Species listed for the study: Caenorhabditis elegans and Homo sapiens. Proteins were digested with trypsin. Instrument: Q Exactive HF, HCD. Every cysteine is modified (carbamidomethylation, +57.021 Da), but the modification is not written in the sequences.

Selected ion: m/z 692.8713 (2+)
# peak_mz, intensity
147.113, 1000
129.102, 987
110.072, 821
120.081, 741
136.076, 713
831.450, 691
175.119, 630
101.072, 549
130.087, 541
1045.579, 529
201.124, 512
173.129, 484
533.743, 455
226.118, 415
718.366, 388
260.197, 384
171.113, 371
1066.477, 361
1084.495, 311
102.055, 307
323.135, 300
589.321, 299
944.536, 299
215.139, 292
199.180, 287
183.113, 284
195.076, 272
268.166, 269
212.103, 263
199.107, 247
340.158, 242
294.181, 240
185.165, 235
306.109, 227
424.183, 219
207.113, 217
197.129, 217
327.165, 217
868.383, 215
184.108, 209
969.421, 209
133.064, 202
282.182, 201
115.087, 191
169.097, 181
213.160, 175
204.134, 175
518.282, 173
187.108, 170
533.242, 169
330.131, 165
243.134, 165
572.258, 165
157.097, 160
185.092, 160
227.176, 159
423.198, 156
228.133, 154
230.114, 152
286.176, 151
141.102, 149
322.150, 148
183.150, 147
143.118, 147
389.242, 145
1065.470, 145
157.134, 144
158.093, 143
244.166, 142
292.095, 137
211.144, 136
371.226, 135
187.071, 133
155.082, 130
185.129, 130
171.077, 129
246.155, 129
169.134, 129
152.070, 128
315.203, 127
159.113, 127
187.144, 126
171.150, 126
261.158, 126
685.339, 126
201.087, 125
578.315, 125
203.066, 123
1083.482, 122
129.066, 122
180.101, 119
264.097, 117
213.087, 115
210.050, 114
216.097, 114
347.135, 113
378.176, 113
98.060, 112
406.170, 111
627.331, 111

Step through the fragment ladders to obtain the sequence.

Converting the precursor at m/z 692.8713 (2+) to neutral mass gives 1383.728 Da.

y ladder as read from the C-terminus, with water plus a proton (19.018) as the base:
y1 147.113: +128.095 = K
y2 260.197: +113.084 = L/I
y3 389.242: +129.045 = E
y4 518.282: +129.040 = E
y5 589.321: +71.039 = A
y6 718.366: +129.045 = E
y7 831.450: +113.084 = L/I
y8 944.536: +113.086 = L/I
y9 1045.579: +101.043 = T
Step from the last y ion to MH+: 339.16 = an open gap

We read the b series from the N-terminus, starting from a proton (1.007):
b2 212.103: +211.096 = a gap that could be N + P
b3 340.158: +128.055 = Q

Reading, N- to C-terminus: [gap 211.096]QTLLEAEELK (unresolved stretches are given as masses). Read L as L or I.

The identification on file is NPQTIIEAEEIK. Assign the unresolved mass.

NP weighs 211.096, for the gap of 211.096.
The whole peptide comes to 1383.725 Da, against 1383.728 measured.

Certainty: 0.99
Identified fragments: 101.07: immonium Q, 102.06: immonium E, 129.10: y1-H2O, 130.09: y1-NH3, 147.11: y1, 184.11: a2, 195.08: b2-NH3, 212.10: b2, 260.20: y2, 322.15: b3-H2O, 323.14: b3-NH3, 327.17: int PQT, 330.13: int EAE, 340.16: b3, 371.23: y3-H2O, 389.24: y3, 423.20: b4-H2O, 424.18: b4-NH3, 518.28: y4, 578.32: y10-H2O^2, 589.32: y5, 627.33: y11-NH3^2, 718.37: y6, 831.45: y7, 944.54: y8, 1045.58: y9